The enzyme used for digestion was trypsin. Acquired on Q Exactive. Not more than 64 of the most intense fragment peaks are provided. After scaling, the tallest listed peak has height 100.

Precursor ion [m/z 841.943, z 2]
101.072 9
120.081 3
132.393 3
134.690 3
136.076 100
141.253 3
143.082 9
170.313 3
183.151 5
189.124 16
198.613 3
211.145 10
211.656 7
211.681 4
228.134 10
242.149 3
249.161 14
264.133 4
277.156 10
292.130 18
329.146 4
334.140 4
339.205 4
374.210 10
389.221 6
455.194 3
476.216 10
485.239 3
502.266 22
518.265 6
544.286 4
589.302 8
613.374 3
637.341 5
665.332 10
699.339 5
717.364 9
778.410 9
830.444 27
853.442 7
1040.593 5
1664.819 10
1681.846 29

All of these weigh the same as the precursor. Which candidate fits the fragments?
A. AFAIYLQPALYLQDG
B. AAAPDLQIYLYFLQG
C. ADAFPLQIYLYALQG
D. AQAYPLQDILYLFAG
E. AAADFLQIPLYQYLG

Which one? E, AAADFLQIPLYQYLG.

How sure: confident, 99%
Labelled peaks: 136.076: Imm-Y; 830.444: b8; 502.266: int. PLYQ; 292.130: int. YQ; 189.124: y2; 249.161: int. LY-CO; 211.145: int. IP; 665.332: int. PLYQY; 374.210: int. PLY; 476.216: b5; 277.156: int. LY; 143.082: b2; 717.364: b7; 101.072: Imm-Q; 589.302: b6; 853.442: y7; 389.221: int. FLQ; 1040.593: b10; 699.339: b7-H2O; 183.151: int. IP-CO; 329.146: b4; 334.140: int. ADF; 264.133: int. YQ-CO; 339.205: int. QIP; 455.194: int. YQY; 120.081: Imm-F; 242.149: int. LQ